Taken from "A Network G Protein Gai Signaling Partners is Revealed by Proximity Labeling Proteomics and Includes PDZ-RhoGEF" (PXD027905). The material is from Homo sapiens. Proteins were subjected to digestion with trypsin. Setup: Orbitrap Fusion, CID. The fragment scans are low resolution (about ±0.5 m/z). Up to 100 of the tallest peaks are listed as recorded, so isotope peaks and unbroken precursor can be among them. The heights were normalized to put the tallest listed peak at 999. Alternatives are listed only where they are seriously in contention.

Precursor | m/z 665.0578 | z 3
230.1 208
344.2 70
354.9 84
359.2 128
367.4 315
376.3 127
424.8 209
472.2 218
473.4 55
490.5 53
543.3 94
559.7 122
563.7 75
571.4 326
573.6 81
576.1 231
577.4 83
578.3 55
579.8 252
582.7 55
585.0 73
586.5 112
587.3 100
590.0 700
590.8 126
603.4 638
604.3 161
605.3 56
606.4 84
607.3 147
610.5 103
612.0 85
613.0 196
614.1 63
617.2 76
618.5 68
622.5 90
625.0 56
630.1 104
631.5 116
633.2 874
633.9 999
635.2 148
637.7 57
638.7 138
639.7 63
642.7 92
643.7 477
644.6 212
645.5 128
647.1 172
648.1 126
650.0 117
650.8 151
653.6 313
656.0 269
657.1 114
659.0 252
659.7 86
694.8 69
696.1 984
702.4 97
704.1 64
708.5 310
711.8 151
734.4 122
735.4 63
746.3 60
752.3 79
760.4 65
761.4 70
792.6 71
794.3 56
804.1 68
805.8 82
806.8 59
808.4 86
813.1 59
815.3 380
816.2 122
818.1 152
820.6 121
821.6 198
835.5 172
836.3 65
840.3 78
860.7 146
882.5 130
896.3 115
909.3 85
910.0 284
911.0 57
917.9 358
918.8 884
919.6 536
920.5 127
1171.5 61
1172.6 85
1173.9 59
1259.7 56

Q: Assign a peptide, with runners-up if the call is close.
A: [+229.1629]-ELVHIK[+229.1629]PDQSNVR [firm, 99%]

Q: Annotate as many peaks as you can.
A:
354.9	b4(2+)
359.2	b1
472.2	b2
473.4	b2 M+1
543.3	a3
571.4	b3
590.0	b6(2+)
603.4	y5
604.3	y5 M+1
607.3	b12(3+)
638.7	b7(2+)
643.7	y9(2+)
696.1	b8(2+)
708.5	b4
711.8	y10(2+)
761.4	y11(2+)
815.3	y7
816.2	y7 M+1
818.1	y12(2+)
821.6	b5
860.7	b11(2+)
910.0	b12(2+)
1172.6	y8

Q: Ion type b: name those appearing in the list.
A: b1, b2, b3, b4, b5, b6, b7, b8, b11 and b12.

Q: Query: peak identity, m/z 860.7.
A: m/z 860.7, ion b11(2+), the first 11 residues (ELVHIKPDQSN), charge 2+.

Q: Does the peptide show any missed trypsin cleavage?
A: None present.

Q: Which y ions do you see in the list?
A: y5, y7, y8, y9, y10, y11 and y12.